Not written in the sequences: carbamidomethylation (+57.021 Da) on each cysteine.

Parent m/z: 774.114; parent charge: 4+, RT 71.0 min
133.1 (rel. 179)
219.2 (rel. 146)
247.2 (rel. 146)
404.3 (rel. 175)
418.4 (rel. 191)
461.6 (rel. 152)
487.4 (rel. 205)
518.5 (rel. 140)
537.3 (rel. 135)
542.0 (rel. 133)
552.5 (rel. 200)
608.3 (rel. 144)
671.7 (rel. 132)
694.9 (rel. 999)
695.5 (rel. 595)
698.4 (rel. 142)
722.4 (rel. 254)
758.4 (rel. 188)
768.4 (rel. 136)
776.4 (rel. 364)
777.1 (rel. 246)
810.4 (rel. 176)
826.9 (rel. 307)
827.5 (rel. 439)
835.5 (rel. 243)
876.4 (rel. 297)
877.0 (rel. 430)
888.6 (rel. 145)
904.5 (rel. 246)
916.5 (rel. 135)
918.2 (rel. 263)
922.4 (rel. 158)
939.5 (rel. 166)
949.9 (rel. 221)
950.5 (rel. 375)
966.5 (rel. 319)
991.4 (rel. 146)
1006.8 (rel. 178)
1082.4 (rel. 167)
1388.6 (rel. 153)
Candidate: AEQHAANLSCIM[Oxidation]VTYPSTHGVYEETIR, 99%
Bonds covered: 14 of 26
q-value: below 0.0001
Explained peaks: 810.4 (y6), 966.5 (y8), 552.5 (y9++), 1388.6 (y12), 694.9 (y12++), 776.4 (y13++), 826.9 (y14++), 876.4 (y15++), 949.9 (y16++), 1006.8 (y17++), 537.3 (b5), 608.3 (b6), 722.4 (b7), 835.5 (b8), 418.4 (b8++), 922.4 (b9), 461.6 (b9++), 1082.4 (b10), 542.0 (b10++), 904.5 (b9-H2O), 671.7 (y17+++ or b12++)

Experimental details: Experimental condition: organism: Salmonella enterica serovar Typhimurium; material: cells; medium: M9CA medium with glucose. enzyme=trypsin. Note that the instrument was Orbitrap Fusion Lumos. Fragment masses are of low resolution, good to about 0.5 m/z.